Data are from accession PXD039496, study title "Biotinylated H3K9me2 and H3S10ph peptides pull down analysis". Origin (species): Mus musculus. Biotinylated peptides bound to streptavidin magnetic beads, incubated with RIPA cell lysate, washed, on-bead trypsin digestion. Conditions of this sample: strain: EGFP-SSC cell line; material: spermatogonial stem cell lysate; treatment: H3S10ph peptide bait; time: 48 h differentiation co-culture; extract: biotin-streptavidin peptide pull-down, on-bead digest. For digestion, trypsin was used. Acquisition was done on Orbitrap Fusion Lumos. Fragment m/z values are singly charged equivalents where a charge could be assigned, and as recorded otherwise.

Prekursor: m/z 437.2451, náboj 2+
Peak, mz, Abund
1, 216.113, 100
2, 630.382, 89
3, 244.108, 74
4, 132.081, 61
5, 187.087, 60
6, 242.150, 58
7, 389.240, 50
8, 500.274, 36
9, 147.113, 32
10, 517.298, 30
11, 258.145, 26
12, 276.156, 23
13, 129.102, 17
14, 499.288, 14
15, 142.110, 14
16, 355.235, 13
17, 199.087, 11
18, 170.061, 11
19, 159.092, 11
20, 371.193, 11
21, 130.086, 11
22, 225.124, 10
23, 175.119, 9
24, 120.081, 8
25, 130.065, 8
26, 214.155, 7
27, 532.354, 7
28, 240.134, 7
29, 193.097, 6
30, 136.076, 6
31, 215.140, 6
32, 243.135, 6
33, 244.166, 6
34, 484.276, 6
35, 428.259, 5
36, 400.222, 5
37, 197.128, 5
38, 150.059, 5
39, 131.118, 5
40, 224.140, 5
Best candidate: GWIQLEK
Match probability: 99%
Mods: none | Formula: C41H64N10O11 | Monoisotopic mass: 872.4756 Da | Mass error: +0.1 ppm | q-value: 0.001 | Organism: Mus musculus | Precursor neutral mass: 872.476 Da
Annotation:
  129.10 y1-H2O
  130.09 y1-NH3
  147.11 y1
  159.09 immonium W
  214.16 IQ-CO internal
  215.14 LE-CO internal
  216.11 a2
  225.12 LE-H2O internal
  242.15 IQ internal
  243.14 LE internal
  244.11 b2
  258.15 y2-H2O
  276.16 y2
  355.24 IQL internal
  371.19 QLE internal
  389.24 y3
  400.22 y6-NH3 2+
  484.28 IQLE internal
  499.29 y4-H2O
  500.27 y4-NH3
  517.30 y4
  630.38 y5